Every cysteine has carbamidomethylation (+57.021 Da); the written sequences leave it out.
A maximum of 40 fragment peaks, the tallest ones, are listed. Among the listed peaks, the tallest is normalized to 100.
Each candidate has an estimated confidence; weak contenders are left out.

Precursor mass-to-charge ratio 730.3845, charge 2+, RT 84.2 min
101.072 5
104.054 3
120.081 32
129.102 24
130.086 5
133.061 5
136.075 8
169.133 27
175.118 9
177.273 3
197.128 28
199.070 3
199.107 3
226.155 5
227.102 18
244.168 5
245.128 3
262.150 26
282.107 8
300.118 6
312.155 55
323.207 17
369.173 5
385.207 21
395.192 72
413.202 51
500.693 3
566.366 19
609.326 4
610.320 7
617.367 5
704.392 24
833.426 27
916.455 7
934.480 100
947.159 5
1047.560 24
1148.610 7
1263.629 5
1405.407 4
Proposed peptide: (+26)-LGDTITESLLESR (fairly confident, 90%)
Monoisotopic mass: 1458.7566 Da; Mass error: -1.5 ppm; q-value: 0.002
Peak identities: 169.133: a2; 175.118: y1; 197.128: b2; 245.128: y2-NH3; 262.150: y2; 312.155: b3; 385.207: a4; 395.192: b4-H2O; 413.202: b4; 609.326: b6-H2O; 617.367: y5; 704.392: y6; 833.426: y7; 934.480: y8; 1047.560: y9; 1148.610: y10; 1263.629: y11

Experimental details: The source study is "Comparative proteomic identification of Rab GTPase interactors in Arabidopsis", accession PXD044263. This sample is of Arabidopsis thaliana origin. Recorded for this sample: strain: Col-0; material: roots; treatment: naphthyl acetic acid; dose: 5 µM; time: 3 days after treatment (17 days growth); medium: 0.3x Murashige and Skoog, 1% sucrose, liquid; extract: anti-GFP co-immunoprecipitation of crosslinked microsomes. Peptides were produced with trypsin as the protease. Instrument used: Q Exactive.